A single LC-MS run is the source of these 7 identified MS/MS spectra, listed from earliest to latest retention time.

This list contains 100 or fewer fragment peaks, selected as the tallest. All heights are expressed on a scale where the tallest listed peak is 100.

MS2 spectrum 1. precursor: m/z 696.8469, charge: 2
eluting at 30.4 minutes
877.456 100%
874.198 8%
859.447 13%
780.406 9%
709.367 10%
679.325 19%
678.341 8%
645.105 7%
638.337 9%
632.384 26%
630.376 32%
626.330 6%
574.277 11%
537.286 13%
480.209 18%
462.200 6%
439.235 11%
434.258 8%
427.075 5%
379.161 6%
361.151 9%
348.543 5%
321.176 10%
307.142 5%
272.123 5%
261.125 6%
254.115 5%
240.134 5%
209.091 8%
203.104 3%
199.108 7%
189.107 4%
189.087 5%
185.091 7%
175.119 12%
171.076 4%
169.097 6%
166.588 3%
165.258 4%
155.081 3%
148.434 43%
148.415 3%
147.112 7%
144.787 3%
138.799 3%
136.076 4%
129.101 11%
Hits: {"EPSTTPAATTTSTK": "very likely"}
Protein: Minor histocompatibility antigen H13 (g.32499, A0A1B6GIX3)
Explained peaks: 129.101 [y1-18], 147.112 [y1], 199.108 [a2], 209.091 [b2-18], 240.134 [internal PAA], 439.235 [y9^2], 537.286 [y5], 638.337 [y6], 709.367 [y7], 780.406 [y8], 859.447 [y9-18], 877.456 [y9]

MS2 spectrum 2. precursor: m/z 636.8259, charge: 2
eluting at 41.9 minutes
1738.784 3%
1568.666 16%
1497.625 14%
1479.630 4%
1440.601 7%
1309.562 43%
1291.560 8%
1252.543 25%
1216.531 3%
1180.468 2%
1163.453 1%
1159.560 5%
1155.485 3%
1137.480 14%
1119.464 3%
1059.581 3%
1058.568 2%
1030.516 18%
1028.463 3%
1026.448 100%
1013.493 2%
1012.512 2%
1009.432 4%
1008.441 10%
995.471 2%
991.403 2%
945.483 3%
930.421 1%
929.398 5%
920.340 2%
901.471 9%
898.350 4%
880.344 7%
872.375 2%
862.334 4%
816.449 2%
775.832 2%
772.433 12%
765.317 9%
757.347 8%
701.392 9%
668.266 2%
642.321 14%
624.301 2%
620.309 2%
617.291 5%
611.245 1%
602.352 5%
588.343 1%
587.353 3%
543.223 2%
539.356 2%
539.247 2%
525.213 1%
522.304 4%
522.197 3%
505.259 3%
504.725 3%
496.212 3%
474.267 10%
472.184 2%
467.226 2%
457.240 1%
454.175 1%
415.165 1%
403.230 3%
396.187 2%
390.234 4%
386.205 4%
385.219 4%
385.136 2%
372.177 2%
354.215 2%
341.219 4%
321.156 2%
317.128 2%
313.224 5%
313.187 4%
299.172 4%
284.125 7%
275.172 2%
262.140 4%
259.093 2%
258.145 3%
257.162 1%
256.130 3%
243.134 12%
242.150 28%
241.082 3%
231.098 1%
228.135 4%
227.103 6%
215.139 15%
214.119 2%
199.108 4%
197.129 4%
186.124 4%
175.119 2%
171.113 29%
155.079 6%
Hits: {"LEEEANLAQQK": "near certain"}
Protein: Dynein regulatory complex protein 1 (g.11809, A0A1B6H2U9)
Explained peaks: 215.139 [a2], 243.134 [b2], 257.162 [y2-18], 258.145 [y2-17], 275.172 [y2], 372.177 [b3], 385.219 [y3-18], 386.205 [y3-17], 403.230 [y3], 457.240 [y4-17], 474.267 [y4], 587.353 [y5], 701.392 [y6], 772.433 [y7], 901.471 [y8], 1012.512 [y9-18], 1013.493 [y9-17], 1030.516 [y9], 1159.560 [y10]

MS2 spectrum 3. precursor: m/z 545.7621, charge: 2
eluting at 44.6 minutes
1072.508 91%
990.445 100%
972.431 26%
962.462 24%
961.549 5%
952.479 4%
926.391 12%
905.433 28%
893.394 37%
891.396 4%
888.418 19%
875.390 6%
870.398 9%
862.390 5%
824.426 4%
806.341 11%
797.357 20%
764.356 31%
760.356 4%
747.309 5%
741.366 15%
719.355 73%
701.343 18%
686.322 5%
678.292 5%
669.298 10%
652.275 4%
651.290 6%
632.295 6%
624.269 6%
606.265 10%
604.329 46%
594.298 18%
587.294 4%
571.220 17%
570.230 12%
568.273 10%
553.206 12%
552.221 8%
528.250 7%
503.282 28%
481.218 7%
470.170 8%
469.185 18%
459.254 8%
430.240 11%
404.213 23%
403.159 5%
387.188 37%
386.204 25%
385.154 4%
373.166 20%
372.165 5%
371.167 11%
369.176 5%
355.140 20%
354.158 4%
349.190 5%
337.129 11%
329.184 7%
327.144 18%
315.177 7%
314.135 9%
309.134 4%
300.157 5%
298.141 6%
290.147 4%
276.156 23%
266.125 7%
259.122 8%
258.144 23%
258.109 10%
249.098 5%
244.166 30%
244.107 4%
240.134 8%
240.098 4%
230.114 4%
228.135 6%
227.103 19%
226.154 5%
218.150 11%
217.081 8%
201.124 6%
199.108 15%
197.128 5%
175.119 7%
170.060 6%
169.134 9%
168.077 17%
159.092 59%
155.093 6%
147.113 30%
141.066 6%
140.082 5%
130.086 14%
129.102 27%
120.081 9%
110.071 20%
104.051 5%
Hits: {"QGWDTVQEK": "near certain"}
Protein: Tetraspanin (g.35923, A0A1B6FNG8)
Explained peaks: 129.102 [y1-18], 130.086 [y1-17], 147.113 [y1], 159.092 [W immonium], 168.077 [b2-18], 201.124 [internal TV], 217.081 [internal DT], 228.135 [internal VQ], 230.114 [internal QE-28], 240.098 [internal QE-18], 244.107 [internal GW], 258.109 [internal QE], 258.144 [y2-18], 276.156 [y2], 329.184 [internal TVQ], 354.158 [b3-18], 355.140 [b3-17], 372.165 [b3], 386.204 [y3-18], 387.188 [y3-17], 403.159 [internal WDT], 404.213 [y3], 469.185 [b4-18], 470.170 [b4-17], 503.282 [y4], 570.230 [b5-18], 571.220 [b5-17], 604.329 [y5], 669.298 [b6-18], 701.343 [y6-18], 719.355 [y6], 797.357 [b7-18], 888.418 [y7-17], 905.433 [y7], 926.391 [b8-18], 962.462 [y8]
Likely co-fragmented peptide: HQTNLFMAK [z=2] - 218.150 [y2], 266.125 [b2], 349.190 [y3], 481.218 [b4], 594.298 [b5], 741.366 [b6]

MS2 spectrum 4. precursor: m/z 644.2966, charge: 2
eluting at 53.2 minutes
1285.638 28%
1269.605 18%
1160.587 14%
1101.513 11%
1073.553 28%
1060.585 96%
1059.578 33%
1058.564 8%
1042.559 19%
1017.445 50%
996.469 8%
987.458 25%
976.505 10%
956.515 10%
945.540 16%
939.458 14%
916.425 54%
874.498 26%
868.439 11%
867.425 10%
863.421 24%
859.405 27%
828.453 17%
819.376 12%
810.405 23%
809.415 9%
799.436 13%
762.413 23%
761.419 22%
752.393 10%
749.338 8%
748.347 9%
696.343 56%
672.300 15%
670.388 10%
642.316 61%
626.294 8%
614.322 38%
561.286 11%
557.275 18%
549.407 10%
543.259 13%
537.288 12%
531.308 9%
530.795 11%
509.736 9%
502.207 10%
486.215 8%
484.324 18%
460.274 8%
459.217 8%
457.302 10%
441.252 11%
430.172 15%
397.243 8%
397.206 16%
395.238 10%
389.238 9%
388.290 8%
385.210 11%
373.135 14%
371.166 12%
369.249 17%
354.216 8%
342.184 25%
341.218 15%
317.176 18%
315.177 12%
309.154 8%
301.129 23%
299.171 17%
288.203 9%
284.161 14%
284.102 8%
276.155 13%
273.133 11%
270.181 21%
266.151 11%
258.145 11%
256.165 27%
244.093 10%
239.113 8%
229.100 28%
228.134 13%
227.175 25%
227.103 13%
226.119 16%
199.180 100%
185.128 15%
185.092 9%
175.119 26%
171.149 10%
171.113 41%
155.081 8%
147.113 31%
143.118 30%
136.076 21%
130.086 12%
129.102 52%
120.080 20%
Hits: {"WNAPFDSSAHR": "very likely"}
Explained peaks: 120.080 [F immonium], 175.119 [y1], 273.133 [a2], 284.102 [b2-17], 301.129 [b2], 557.275 [y5], 672.300 [y6], 819.376 [y7], 916.425 [y8], 987.458 [y9], 1101.513 [y10]

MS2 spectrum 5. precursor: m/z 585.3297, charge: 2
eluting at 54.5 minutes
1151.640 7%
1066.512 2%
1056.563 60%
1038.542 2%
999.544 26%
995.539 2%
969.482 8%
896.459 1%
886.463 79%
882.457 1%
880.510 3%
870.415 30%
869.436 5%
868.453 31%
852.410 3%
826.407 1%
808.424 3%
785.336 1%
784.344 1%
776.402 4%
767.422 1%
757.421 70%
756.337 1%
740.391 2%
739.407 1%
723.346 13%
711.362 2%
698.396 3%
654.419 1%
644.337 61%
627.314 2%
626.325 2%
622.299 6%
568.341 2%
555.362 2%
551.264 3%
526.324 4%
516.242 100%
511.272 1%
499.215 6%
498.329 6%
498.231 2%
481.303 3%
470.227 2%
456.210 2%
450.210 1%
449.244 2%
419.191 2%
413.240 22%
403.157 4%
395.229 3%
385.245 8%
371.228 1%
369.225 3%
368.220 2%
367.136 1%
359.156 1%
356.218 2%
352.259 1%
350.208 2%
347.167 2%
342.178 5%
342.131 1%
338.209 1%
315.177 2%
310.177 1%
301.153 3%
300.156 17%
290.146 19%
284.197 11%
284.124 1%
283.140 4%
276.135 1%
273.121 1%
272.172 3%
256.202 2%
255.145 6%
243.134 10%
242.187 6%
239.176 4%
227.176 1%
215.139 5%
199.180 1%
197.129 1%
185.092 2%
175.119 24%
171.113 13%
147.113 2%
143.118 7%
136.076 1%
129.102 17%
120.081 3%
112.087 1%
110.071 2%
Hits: {"LGIELKPEDR": "near certain"}
Protein: Tr-type G domain-containing protein (g.30606, A0A1B6FPH2)
Explained peaks: 112.087 [R-17 immonium], 143.118 [a2], 171.113 [b2], 175.119 [y1], 215.139 [internal IE-28], 242.187 [internal LK], 243.134 [internal IE], 256.202 [a3], 273.121 [y2-17], 284.197 [b3], 290.146 [y2], 300.156 [internal GIE], 338.209 [internal IEL-18], 342.131 [internal PED], 356.218 [internal IEL], 371.228 [internal ELK], 385.245 [a4], 395.229 [b4-18], 413.240 [b4], 419.191 [y3], 470.227 [internal KPED], 498.231 [y4-18], 498.329 [a5], 499.215 [y4-17], 516.242 [y4], 526.324 [b5], 626.325 [y5-18], 627.314 [y5-17], 644.337 [y5], 654.419 [b6], 739.407 [y6-18], 740.391 [y6-17], 757.421 [y6], 868.453 [y7-18], 869.436 [y7-17], 880.510 [b8], 886.463 [y7], 995.539 [b9], 999.544 [y8], 1056.563 [y9]

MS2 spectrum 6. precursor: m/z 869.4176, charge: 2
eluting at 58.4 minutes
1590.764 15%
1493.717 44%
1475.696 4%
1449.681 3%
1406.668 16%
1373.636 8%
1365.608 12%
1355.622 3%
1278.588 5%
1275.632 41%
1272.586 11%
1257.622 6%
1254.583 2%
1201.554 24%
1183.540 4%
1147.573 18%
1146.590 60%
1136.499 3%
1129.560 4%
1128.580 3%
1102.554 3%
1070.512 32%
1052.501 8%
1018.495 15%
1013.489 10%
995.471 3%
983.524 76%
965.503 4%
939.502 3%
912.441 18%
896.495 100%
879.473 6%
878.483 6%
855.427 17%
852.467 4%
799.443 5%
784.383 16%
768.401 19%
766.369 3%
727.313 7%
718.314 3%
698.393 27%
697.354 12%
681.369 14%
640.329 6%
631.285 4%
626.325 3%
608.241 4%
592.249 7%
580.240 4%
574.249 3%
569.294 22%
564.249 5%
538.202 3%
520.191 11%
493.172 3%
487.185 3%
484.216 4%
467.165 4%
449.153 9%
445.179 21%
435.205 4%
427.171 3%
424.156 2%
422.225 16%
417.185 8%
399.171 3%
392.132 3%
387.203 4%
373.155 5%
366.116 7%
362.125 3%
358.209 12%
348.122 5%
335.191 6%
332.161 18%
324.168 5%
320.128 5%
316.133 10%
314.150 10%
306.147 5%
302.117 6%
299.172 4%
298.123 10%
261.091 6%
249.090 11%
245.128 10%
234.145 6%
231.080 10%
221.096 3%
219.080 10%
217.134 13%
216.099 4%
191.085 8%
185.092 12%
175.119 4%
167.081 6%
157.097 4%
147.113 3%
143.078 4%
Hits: {"FPSMEYSPTPSRPGGK": "near certain"}
Protein: Uncharacterized protein (g.18179, A0A1B6FYU9)
Explained peaks: 147.113 [y1], 157.097 [internal PS-28], 167.081 [internal PS-18], 185.092 [internal PS], 191.085 [internal SM-28], 217.134 [a2], 219.080 [internal SM], 245.128 [b2], 261.091 [internal ME], 298.123 [internal PSM-18], 314.150 [b3-18], 316.133 [internal PSM], 332.161 [b3], 348.122 [internal SME], 358.209 [y4], 424.156 [internal MEY], 564.249 [a5], 592.249 [b5], 608.241 [internal PSMEY], 681.369 [y7-17], 698.393 [y7], 799.443 [y8], 878.483 [y9-18], 879.473 [y9-17], 896.495 [y9], 983.524 [y10], 1128.580 [y11-18], 1129.560 [y11-17], 1146.590 [y11], 1257.622 [y12-18], 1275.632 [y12], 1406.668 [y13], 1475.696 [y14-18], 1493.717 [y14], 1590.764 [y15]

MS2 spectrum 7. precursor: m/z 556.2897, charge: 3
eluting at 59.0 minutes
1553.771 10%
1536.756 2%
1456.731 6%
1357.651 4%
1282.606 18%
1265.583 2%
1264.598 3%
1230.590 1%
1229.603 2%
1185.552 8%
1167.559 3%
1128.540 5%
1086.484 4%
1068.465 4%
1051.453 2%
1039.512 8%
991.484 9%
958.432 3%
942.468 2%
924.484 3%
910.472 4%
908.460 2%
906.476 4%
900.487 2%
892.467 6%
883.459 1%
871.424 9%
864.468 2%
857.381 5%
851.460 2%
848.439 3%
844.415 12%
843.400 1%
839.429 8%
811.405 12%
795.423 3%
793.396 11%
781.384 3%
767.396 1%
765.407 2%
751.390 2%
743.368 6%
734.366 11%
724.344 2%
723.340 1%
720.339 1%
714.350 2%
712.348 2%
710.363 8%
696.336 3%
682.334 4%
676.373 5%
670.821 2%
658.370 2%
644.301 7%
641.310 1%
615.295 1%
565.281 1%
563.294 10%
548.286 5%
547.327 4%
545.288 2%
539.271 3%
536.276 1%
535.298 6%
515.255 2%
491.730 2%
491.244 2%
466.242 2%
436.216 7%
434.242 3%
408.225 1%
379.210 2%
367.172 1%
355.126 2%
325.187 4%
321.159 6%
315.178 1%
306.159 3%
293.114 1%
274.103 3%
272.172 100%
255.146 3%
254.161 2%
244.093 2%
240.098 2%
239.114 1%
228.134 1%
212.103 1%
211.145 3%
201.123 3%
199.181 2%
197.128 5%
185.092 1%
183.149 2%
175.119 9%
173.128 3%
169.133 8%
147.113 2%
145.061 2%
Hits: {"IPVQTHFTVEQDPR": "near certain"}
Explained peaks: 169.133 [internal PV-28], 173.128 [internal TV-28], 175.119 [y1], 183.149 [a2], 197.128 [internal PV], 201.123 [internal TV], 211.145 [b2], 228.134 [internal VQ], 239.114 [internal TH], 244.093 [internal QD], 254.161 [y2-18], 255.146 [y2-17], 272.172 [y2], 325.187 [internal PVQ], 367.172 [internal QTH], 466.242 [internal VQTH], 515.255 [y4], 563.294 [internal PVQTH], 615.295 [y10^2], 644.301 [y5], 658.370 [b6-18], 670.821 [y11-17^2], 676.373 [b6], 710.363 [internal PVQTHF], 743.368 [y6], 844.415 [y7], 906.476 [b8-18], 924.484 [b8], 991.484 [y8], 1128.540 [y9], 1229.603 [y10], 1357.651 [y11], 1456.731 [y12], 1536.756 [y13-17], 1553.771 [y13]

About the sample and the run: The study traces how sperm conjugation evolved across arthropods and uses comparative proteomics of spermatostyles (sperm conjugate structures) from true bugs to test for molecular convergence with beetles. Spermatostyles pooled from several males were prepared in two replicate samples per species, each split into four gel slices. Recorded for this sample: organism: Cuerna striata; material: spermatostyles (pooled from several males); extract: SDS-PAGE gel slice, in-gel tryptic digest; fraction: gel slice 2. The sample was digested using trypsin. For these measurements the instrument was Orbitrap Fusion Lumos.